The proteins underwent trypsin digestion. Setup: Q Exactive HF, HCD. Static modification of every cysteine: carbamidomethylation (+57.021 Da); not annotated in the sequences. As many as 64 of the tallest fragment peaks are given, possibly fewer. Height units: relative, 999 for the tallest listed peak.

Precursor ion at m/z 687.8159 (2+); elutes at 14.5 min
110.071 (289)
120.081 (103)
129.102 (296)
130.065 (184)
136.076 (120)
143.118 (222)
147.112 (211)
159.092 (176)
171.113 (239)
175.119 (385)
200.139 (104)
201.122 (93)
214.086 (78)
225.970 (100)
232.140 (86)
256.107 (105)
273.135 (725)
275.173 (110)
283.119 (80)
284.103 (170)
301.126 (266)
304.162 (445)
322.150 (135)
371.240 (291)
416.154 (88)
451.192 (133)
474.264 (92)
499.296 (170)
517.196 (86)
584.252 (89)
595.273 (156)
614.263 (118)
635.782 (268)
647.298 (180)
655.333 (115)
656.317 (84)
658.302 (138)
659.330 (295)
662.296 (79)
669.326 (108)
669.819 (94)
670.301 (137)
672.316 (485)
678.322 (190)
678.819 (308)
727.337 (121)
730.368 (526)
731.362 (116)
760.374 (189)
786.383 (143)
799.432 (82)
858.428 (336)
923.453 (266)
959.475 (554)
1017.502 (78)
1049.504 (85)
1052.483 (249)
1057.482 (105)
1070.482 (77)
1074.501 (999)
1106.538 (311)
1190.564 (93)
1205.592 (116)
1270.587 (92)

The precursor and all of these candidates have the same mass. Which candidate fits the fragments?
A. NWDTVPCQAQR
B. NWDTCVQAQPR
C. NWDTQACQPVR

Best fit: C
Tally of matched b and y ions: 8 for A, 7 for B and 11 for C.

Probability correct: 99%
Peak annotations:
* 159.09 = W immonium
* 175.12 = y1
* 273.14 = a2
* 283.12 = b2-H2O
* 284.10 = b2-NH3
* 301.13 = b2
* 371.24 = y3
* 416.15 = b3
* 499.30 = y4
* 517.20 = b4
* 659.33 = y5
* 678.82 = parent-H2O^2
* 730.37 = y6
* 858.43 = y7
* 959.48 = y8
* 1057.48 = y9-NH3
* 1074.50 = y9